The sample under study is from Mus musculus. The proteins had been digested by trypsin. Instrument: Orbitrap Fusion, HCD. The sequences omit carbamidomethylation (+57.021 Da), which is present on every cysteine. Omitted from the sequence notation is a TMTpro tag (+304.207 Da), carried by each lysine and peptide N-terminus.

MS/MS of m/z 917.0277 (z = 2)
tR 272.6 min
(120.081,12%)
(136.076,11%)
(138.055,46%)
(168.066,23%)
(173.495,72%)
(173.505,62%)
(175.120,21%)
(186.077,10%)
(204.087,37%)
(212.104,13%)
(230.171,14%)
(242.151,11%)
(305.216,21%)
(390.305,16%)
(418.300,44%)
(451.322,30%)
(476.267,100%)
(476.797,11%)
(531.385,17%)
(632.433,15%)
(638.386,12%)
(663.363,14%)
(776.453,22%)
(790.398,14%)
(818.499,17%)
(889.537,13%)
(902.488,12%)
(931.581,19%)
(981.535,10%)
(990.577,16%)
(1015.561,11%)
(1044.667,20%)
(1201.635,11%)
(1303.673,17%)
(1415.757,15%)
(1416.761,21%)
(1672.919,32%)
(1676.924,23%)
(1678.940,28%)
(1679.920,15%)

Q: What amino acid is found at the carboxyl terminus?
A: The residue is arginine (R).

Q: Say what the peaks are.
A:
175.120: y1
305.216: tag ion
390.305: a1
418.300: b1
476.267: y4
531.385: b2
632.433: b3
818.499: b5
902.488: y8
931.581: b6
1015.561: y9
1044.667: b7
1201.635: y11
1415.757: y13
1416.761: y13 M+1

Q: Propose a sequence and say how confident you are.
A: LLTGELLPTDGMIR (0.99)

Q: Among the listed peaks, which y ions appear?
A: y1, y4, y8, y9, y11 and y13.